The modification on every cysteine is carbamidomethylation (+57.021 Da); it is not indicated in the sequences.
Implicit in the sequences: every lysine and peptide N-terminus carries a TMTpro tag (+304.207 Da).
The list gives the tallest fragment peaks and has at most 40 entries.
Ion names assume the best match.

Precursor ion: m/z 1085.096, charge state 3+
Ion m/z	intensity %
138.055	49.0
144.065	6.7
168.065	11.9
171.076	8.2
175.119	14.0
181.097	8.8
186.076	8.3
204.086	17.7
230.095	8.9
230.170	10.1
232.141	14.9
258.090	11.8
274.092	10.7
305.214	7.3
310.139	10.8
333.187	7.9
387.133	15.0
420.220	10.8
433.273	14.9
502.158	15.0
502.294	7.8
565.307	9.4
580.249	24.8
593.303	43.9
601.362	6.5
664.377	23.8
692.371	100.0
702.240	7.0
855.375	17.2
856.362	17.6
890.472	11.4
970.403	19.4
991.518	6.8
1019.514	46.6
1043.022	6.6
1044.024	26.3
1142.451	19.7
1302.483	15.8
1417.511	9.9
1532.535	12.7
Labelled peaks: 175.119 is y1 | 232.141 is y2 | 333.187 is y3 | 420.220 is y4 | 580.249 is y5 | 855.375 is y7 | 970.403 is y8 | 1142.451 is y10 | 1302.483 is y11 | 1417.511 is y12 | 1532.535 is y13 | 433.273 is b1 | 593.303 is b2 | 692.371 is b3 | 890.472 is b5 | 1019.514 is b6 | 565.307 is a2 | 664.377 is a3 | 991.518 is a6 | 230.095 is internal-PC-CO | 258.090 is internal-PC | 387.133 is internal-EPC | 502.158 is internal-PCED | 702.240 is internal-PCEDAE | 305.214 is whole tag
Rank 1: QCVPTEPCEDAEDDCGN[Deamidated]DFQCSTGR at M+1 (fairly high, 90%)
PTMs: deamidation on N17 | Elemental formula: C121[13C]7H195N35[15N]2O54S4 | Theoretical neutral mass: 3251.2708 Da | Taxon: Homo sapiens | Neutral mass: 3252.266 Da (M+1 peak)

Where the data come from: Species: Homo sapiens. The proteins were cleaved with trypsin. For these measurements the instrument was Orbitrap Exploris 480 and fragmentation was done by HCD.